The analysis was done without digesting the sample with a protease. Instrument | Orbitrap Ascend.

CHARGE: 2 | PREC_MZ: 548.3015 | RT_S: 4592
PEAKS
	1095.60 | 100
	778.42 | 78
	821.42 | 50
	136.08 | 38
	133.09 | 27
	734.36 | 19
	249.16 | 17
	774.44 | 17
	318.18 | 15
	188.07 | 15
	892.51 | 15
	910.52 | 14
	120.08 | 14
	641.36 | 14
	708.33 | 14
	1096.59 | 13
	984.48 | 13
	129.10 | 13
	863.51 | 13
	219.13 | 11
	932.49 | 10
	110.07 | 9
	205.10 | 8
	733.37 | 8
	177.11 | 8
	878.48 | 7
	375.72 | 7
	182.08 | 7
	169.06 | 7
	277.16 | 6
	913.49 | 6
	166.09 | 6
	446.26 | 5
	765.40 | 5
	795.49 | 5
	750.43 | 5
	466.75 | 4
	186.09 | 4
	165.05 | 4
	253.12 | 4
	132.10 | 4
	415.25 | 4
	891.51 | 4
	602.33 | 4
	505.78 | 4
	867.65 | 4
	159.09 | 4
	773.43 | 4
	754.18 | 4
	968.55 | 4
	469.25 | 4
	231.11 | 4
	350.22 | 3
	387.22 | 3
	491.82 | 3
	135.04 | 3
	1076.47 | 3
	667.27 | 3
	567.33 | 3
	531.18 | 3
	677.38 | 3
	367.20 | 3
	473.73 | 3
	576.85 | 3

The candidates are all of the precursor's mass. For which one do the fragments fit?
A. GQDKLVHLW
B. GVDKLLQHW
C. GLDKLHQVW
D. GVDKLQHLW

Option A. Matches (b and y ions) = 9 for A, 3 for B, 3 for C and 6 for D.

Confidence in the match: confident
Marked peaks:
y1: 205.10
y2: 318.18
y6: 795.49
y7: 910.52
b2: 186.09
b6: 641.36
b7: 778.42
b8: 891.51
b8^2: 446.26
y7-H2O: 892.51
b2-NH3: 169.06
a7: 750.43
a8: 863.51
p: 1095.60
int LVH: 350.22
imm(H): 110.07
imm(W): 159.09